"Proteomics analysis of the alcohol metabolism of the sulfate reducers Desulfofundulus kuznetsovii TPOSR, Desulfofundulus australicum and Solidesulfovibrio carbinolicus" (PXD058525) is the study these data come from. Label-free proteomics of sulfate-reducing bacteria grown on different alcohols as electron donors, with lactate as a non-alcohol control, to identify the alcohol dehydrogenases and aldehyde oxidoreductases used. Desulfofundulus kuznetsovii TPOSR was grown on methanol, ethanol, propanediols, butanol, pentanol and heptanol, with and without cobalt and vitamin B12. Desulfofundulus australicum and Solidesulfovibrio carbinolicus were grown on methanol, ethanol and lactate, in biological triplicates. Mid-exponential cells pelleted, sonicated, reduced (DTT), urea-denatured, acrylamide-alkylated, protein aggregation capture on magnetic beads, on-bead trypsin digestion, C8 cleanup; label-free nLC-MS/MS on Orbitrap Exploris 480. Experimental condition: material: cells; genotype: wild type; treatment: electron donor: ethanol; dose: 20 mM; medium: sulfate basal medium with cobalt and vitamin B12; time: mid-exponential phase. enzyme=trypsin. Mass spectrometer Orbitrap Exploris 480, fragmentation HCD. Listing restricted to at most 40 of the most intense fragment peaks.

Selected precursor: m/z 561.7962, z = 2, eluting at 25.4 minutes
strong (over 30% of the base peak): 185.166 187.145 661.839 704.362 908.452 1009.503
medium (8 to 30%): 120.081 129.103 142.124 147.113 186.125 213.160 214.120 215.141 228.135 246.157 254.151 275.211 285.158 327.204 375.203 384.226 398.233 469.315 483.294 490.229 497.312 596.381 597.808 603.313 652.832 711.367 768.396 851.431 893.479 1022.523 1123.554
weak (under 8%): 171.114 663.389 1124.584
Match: LTGFTLDEAR
Conf.: 99%
Modifications: none
Calculated mass: 1121.5717 Da
Explained intensity: 45%
Bond coverage: 8 of 9
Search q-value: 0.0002
Source protein: Transcriptional regulator (C3Y92_02630, A0A4V0YQG2)
Residues: 47-56
Precursor neutral mass: 1121.578 Da
Peak assignments: immonium F (120.08) | a2 (187.15) | b2 (215.14) | y2 (246.16) | b3-18 (254.15) | y3 (375.20) | y4 (490.23) | y5 (603.31) | y6 (704.36) | y7 (851.43) | y8 (908.45) | y9 (1009.50)
Apparently also in the isolation window: IVGGVAVINVGAATETEMKEKK, 4+, precursor 561.82. Ions: y1 (147.11) | b2 (213.16) | y2 (275.21) | b4 (327.20) | b6 (497.31) | b7 (596.38) | y5 (663.39) | y7 (893.48) | y8 (1022.52)